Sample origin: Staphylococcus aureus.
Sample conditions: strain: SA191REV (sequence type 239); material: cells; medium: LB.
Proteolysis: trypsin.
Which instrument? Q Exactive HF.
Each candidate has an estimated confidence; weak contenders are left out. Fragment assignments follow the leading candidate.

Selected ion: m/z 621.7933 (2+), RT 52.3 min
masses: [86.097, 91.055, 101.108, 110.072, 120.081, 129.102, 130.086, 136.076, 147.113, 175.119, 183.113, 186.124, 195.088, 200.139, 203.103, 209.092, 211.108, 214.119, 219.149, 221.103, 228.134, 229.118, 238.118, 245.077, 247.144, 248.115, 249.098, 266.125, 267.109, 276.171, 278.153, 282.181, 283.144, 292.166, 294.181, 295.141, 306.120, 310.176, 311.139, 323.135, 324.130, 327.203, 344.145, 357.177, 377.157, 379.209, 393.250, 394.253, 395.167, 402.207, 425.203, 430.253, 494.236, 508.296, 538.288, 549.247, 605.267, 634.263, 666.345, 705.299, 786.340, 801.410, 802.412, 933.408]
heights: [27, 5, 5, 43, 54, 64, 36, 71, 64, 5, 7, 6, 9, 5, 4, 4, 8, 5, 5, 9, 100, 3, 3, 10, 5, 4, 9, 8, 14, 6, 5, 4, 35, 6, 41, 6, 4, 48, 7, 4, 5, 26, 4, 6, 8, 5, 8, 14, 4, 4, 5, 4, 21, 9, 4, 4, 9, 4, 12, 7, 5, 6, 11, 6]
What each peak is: Imm-Y = 136.076; y1 = 147.113; y1-H2O = 129.102; Imm-F = 120.081; y2 = 310.176; Imm-H = 110.072; y1-NH3 = 130.086; a2 = 283.144; Imm-L/I = 86.097; int(EH) = 267.109; y6 = 666.345; int(HG) = 195.088; int(EH-H2O) = 249.098; int(HGA) = 266.125; b2 = 311.139; b6 = 705.299; b8 = 933.408; y2-H2O = 292.166; int(GALD) = 357.177; y3 = 425.203; int(HGAL) = 379.209; int(EHG) = 324.130; Imm-K = 101.108; y7^2 = 402.207; b5 = 634.263; b6-H2O^2 = 344.145; int(EHGA) = 395.167; int(EHG-H2O) = 306.120; y4 = 538.288; int(LD) = 229.118
Ranked matches: {"FYEHGALDYK": 0.99}
Calculated mass: 1241.5717 Da | Observed mass: 1241.572 Da | Order not fixed by the main ion series: F1-Y2